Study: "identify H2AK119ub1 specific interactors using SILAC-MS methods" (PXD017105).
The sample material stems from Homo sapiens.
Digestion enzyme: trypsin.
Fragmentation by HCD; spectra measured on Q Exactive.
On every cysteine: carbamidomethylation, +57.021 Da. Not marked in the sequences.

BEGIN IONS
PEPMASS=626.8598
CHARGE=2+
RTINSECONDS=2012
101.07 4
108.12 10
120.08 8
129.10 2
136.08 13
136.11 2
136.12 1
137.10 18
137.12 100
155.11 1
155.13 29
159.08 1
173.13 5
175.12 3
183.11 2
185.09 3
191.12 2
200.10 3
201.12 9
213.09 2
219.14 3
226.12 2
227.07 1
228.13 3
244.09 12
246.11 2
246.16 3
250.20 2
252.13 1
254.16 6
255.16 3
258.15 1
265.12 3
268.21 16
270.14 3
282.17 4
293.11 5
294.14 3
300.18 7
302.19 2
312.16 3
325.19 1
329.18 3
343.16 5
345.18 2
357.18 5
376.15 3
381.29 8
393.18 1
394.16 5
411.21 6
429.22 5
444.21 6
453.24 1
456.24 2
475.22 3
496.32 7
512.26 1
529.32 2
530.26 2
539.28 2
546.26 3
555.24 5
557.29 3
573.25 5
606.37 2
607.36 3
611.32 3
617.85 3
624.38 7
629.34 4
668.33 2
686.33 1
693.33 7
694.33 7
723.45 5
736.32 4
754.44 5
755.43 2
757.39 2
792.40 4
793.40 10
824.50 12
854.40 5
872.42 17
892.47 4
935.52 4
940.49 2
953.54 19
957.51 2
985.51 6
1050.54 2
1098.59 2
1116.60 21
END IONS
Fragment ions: 155.13: y1 +K[Label:13C(6)15N(2)], 268.21: y2 +L, 381.29: y3 +I, 496.32: y4 +D, 624.38: y5 +Q, 723.45: y6 +V, 824.50: y7 +T, 953.54: y8 +E, 1116.60: y9 +Y, 300.18: b2 +K[Label:13C(6)15N(2)]Y, 429.22: b3 +E, 629.34: b5 +TV, 757.39: b6 +Q, 872.42: b7 +D, 985.51: b8 +I, 1098.59: b9 +L, 137.12: y1-H2O, 250.20: y2-H2O, 606.37: y5-H2O, 607.36: y5-NH3, 935.52: y8-H2O, 282.17: b2-H2O, 411.21: b3-H2O, 512.26: b4-H2O, 611.32: b5-H2O, 957.51: a8, 329.18: internal TVQ, 343.16: internal VQD, 357.18: internal QDI, 376.15: internal YET-H2O, 394.16: internal YET, 444.21: internal TVQD, 456.24: internal VQDI, 101.07: Imm-Q, 136.08: Imm-Y
Putative peptide: K[Label:13C(6)15N(2)]YETVQDILK[Label:13C(6)15N(2)] (confidence 99%)
Molecular formula: C44[13C]12H93N9[15N]4O18
Monoisotopic mass: 1251.7046 Da
Backbone bonds with an ion: 9 of 9
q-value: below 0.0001
From protein: DNA topoisomerase 2-beta (TOP2B, Q02880)
Protein positions: 1032-1041
Stretches of unproven order: none